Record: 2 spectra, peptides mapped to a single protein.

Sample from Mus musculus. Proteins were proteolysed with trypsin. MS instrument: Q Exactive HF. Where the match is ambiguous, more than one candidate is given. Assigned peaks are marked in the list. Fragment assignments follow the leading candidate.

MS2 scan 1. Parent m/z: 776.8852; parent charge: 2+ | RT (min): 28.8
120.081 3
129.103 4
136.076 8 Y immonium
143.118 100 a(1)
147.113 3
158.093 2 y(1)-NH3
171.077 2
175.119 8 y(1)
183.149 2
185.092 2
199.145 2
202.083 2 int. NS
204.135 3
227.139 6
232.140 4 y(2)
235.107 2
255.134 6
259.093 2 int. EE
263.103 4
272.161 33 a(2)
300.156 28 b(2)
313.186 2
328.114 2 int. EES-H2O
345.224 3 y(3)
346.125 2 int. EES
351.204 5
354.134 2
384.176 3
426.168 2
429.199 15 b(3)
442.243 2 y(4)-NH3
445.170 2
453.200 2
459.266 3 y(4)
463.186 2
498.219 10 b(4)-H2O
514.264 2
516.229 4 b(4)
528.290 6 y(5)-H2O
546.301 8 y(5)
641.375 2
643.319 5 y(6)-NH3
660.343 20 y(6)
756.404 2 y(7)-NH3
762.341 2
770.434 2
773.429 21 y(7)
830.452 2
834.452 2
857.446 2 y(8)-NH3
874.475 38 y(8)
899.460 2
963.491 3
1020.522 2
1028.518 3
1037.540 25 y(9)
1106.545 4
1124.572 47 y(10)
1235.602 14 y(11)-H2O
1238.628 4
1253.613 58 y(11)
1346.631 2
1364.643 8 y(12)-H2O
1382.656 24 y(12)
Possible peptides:
- (cam)-IEESYTLNSNLGR, 0.85
- something unlisted, 0.15

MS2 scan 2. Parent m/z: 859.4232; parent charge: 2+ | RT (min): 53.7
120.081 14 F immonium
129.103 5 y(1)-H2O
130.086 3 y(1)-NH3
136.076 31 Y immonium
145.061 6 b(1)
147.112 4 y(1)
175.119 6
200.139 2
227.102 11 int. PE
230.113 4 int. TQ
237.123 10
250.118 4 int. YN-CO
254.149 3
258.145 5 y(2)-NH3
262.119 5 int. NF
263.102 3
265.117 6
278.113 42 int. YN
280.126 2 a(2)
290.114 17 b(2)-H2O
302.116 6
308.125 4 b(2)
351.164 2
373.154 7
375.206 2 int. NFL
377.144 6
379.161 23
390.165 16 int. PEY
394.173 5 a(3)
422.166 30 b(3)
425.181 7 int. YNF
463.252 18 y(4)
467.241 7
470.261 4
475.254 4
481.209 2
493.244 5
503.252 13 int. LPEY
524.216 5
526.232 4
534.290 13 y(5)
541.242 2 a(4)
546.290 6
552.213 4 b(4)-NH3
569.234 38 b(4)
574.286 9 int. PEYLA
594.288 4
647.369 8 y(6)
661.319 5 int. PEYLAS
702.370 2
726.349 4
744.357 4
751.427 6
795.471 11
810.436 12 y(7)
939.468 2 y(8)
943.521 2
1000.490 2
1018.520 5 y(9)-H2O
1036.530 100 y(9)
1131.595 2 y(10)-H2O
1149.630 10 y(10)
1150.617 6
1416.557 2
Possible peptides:
- (carb)-TYNFLPEYLASTQK, 0.90

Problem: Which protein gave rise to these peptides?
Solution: Leukocyte elastase inhibitor A (Serpinb1a, Q9D154).

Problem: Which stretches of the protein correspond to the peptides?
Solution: TYNFLPEYLASTQK (97-110), IEESYTLNSNLGR (278-290).

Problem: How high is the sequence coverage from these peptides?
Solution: 7% coverage, from 27 of 379 residues.